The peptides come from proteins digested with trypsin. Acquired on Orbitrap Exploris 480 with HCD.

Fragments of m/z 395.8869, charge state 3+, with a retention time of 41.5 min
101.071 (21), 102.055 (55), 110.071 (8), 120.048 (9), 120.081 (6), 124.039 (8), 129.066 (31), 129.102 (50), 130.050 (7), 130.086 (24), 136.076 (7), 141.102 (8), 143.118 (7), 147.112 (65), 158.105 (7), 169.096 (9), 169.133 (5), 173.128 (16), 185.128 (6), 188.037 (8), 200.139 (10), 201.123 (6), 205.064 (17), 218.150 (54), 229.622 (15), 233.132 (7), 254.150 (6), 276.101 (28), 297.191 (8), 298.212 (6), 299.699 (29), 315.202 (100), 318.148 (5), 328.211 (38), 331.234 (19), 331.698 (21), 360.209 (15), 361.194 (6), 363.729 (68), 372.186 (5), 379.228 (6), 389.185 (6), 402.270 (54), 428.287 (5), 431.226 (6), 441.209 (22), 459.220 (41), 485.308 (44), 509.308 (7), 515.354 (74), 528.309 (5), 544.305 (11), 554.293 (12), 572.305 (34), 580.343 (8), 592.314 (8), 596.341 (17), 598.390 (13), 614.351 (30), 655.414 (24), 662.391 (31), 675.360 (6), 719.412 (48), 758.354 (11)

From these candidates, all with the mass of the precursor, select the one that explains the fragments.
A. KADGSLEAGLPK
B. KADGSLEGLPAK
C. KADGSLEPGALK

Answer: B
Matched b and y ions: 7 for A, 11 for B and 8 for C.

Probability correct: 0.99
Peak identities:
102.055: imm. E
129.102: y1-H2O
130.086: y1-NH3
147.112: y1
158.105: y3++
200.139: b2
201.123: y2-NH3
218.150: y2
297.191: y3-H2O
315.202: y3
372.186: b4
428.287: y4
431.226: a5
441.209: b5-H2O
459.220: b5
485.308: y5
544.305: a6
554.293: b6-H2O
572.305: b6
596.341: y6-H2O
614.351: y6